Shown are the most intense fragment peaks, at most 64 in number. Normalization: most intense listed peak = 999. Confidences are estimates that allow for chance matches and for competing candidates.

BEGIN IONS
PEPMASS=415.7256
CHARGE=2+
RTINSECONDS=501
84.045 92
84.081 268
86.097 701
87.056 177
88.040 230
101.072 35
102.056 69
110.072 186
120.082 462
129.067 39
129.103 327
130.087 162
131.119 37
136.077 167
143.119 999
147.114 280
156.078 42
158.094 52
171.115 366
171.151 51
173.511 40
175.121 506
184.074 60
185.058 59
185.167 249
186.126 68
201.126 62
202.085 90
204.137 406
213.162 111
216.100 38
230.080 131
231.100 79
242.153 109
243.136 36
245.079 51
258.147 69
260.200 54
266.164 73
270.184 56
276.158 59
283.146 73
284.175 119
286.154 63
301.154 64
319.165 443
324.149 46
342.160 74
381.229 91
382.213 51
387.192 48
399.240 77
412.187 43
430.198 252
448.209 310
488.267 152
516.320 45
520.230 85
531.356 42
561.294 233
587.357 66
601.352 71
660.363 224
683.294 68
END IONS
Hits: {"NEAEIVR": 0.65}
Peak identities:
175.121 → y(1)
516.320 → y(4)
587.357 → y(5)
158.094 → y(1)-NH3
87.056 → a(1)
216.100 → a(2)
84.045 → E-H2O immonium
86.097 → L/I immonium
102.056 → E immonium

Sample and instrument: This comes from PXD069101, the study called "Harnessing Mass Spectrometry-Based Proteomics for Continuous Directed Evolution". Sample source (organism): Saccharomyces cerevisiae. Experimental condition: method: nano C18 LC, Orbitrap Fusion DDA, label-free. Enzymatic digestion was performed using trypsin. Fragmentation used: HCD.